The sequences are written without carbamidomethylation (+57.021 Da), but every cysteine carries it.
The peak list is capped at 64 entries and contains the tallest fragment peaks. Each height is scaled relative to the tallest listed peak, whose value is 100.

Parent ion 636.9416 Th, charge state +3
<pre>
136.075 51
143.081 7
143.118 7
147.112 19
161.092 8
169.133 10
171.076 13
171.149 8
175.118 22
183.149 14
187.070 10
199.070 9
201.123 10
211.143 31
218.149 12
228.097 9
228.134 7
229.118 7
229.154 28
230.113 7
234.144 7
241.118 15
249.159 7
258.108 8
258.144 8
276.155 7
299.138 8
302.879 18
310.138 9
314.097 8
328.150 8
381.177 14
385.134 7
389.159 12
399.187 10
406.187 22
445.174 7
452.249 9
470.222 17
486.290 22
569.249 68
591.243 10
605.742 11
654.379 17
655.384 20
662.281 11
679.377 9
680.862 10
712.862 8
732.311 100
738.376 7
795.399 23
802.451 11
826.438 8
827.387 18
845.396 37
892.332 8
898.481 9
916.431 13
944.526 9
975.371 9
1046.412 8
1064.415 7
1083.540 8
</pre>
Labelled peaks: {"y1 +R": 175.12, "y3 +CA": 406.19, "y4 +Y": 569.25, "y5 +Y": 732.31, "y6 +I": 845.40, "y7 +A": 916.43, "b5": 591.24, "b6 +A": 662.28, "b8 +DD": 892.33, "b10 +TA": 1064.42, "y3-NH3": 389.16, "b2-CH4SO": 199.07, "b4-CH4SO": 399.19, "b4-H2O": 445.17, "b9-H2O": 975.37, "b10-H2O": 1046.41, "int. AD": 187.07, "int. SL": 201.12, "imm Y": 136.08}
Rank 1: M[+15.9949]N[+0.9840]SLQADDTAIYYCAR - 0.90; alternatively M[+15.9949]NSLQ[+0.9840]ADDTAIYYCAR - 0.05
Localization is not certain.
Modified residues: oxidation on M1 and deamidation on N2
Elemental formula: C79H121N21O30S2
Mass error: +0.0 ppm
Precursor neutral mass: 1907.803 Da
Stretches of unproven order: M1-Q5, C14-A15

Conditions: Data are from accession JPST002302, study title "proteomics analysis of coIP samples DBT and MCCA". The analysed material came from Mus musculus. Recorded for this sample: genotype: wild type; treatment: IgG control pull-down. The protease here was trypsin. MS2 spectra: HCD, acquired on Q Exactive.